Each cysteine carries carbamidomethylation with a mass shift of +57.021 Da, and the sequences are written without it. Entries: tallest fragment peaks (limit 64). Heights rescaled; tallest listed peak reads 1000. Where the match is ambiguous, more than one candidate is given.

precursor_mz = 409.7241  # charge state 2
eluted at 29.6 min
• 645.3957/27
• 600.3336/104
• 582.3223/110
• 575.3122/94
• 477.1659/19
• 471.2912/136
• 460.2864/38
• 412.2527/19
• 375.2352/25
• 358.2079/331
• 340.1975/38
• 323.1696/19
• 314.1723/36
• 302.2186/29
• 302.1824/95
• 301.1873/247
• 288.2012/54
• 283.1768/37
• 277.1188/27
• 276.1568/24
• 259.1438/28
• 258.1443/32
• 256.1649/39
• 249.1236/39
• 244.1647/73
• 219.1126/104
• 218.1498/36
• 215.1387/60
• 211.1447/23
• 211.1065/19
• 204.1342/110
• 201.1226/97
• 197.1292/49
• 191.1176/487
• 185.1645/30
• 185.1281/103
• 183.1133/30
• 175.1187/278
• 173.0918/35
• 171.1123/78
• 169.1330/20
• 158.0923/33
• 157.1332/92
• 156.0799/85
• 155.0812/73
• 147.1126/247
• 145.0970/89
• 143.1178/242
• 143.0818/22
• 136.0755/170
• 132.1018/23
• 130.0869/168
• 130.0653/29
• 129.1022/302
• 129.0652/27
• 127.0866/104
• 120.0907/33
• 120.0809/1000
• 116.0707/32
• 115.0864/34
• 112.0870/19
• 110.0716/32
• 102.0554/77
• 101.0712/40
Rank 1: AFELGPGK
Estimated confidence: high, 99%
Modified residues: none
Mass error: +0.3 ppm
Matched intensity: 65%
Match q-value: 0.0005
Protein match: Malonyl-CoA:ACP transacylase (MAT) domain-containing protein (PTTT1_LOCUS40495, A0A8J9T2X0)
Organism: Phaeodactylum tricornutum
Precursor neutral mass: 817.434 Da
Order not fixed by the main ion series: A1-F2
Assignments: imm(E) (102.0554) | imm(F) (120.0809) | int GP-28 (127.0866) | y1-18 (129.1022) | y1-17 (130.0869) | int LG-28 (143.1178) | y1 (147.1126) | int GP (155.0812) | int LG (171.1123) | a2 (191.1176) | y2 (204.1342) | b2 (219.1126) | int FE-28 (249.1236) | int FE (277.1188) | y3-18 (283.1768) | y3 (301.1873) | y4-18 (340.1975) | y4 (358.2079) | y5 (471.2912) | y6-18 (582.3223) | y6 (600.3336)

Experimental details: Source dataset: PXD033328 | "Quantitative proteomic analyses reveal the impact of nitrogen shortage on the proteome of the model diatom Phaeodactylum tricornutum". Taxon: Phaeodactylum tricornutum. Recorded for this sample: strain: Pt1 CCMP2561; material: cells; time: 7 days. Protease for the digest: trypsin. Tandem mass spectra were obtained on Q Exactive HF by means of HCD fragmentation.